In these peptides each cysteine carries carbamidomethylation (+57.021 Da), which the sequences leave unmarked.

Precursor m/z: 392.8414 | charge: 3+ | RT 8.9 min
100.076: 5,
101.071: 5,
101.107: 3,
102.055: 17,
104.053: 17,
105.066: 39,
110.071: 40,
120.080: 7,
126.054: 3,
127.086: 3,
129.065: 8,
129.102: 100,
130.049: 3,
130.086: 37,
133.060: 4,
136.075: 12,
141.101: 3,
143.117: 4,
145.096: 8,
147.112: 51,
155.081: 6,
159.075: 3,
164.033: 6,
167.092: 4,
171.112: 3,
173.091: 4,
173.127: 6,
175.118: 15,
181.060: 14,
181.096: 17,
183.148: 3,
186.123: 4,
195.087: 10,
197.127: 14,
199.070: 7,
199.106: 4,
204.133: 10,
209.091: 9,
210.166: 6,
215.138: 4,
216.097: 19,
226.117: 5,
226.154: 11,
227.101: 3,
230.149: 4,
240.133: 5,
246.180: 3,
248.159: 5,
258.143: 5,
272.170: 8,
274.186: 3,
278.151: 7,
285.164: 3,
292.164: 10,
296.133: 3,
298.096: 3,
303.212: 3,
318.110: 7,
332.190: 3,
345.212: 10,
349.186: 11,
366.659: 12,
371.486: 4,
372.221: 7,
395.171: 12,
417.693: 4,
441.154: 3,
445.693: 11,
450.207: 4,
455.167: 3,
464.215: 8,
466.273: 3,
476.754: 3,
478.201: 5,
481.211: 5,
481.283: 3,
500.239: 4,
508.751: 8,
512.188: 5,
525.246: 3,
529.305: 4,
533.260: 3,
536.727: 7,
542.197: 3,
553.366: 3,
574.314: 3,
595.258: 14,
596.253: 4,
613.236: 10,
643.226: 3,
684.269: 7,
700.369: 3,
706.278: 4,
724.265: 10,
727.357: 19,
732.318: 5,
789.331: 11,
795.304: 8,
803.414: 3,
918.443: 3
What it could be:
- SQATGHMDAMK (99%)
Modifications: none
Formula: C46H77N15O17S2
Theoretical neutral mass: 1175.5063 Da
Backbone bonds with an ion: 9 of 10
Protein: Uncharacterized protein LOC116291996 (LOC116291996, A0A6P8HGW9)
Neutral mass: 1175.502 Da
Termini: one end was not made by the enzyme
Residues the ladder does not order: S1-Q2
Fragment ions: 147.112 y1, 278.151 y2, 349.186 y3, 464.215 y4, 595.258 y5, 732.318 y6, 366.659 y6^2+, 789.331 y7, 395.171 y7^2+, 445.693 y8^2+, 481.211 y9^2+, 216.097 b2, 129.102 y1-H2O, 130.086 y1-NH3, 536.727 y10-NH3^2+, 199.070 b2-NH3, 296.133 internal-TGH, 318.110 internal-MDA, 441.154 internal-GHMD, 455.167 internal-HMDA, 101.071 Imm-Q, 101.107 Imm-K, 104.053 Imm-M, 110.071 Imm-H

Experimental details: Sample origin: Actinia fragacea. The sample: extract: SDT buffer protein extract, trypsin digest. Protease: trypsin. The measurements used Q Exactive HF as the mass spectrometer and HCD for fragmentation.